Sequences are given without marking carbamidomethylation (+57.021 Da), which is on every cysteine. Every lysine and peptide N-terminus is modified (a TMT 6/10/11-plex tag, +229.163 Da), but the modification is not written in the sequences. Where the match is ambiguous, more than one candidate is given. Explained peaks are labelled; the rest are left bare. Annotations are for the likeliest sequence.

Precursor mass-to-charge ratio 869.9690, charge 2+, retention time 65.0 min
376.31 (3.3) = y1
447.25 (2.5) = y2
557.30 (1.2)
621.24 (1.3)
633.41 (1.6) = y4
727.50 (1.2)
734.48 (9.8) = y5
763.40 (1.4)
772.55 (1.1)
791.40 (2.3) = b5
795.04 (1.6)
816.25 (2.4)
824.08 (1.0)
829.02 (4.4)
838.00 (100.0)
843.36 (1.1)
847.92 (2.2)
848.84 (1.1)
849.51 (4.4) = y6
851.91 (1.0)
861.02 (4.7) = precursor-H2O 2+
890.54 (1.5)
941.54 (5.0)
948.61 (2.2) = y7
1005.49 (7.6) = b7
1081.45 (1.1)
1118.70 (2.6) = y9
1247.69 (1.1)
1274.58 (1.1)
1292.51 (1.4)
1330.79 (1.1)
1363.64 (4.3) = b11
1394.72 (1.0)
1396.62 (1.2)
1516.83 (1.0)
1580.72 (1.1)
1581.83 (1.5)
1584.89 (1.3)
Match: DM(ox)EGLVDTSVAK
ID confidence: 99%
PTMs: oxidation on M2; Formula: C68[13C]8H129N15[15N]2O26S; Mass error: +0.6 ppm; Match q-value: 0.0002; Measured neutral mass: 1737.923 Da; Order not shown by the fragments: D1-E3, G4-L5, S9-V10

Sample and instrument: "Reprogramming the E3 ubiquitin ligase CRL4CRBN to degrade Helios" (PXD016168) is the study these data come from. The specimen is from Homo sapiens. Recorded for this sample: run type: fraction series; strain: Jurkat; material: cells; health: T-cell acute lymphoblastic leukemia cell line; time: 4 hours; tmt channels: vehicle (DMSO) x3, ALV1 1 µM, ALV2 1 µM; fraction: 7. The protease here was trypsin. Note that the data were acquired on Orbitrap Fusion Lumos with CID fragmentation. Fragments were measured at unit resolution, so match them within 0.5 m/z.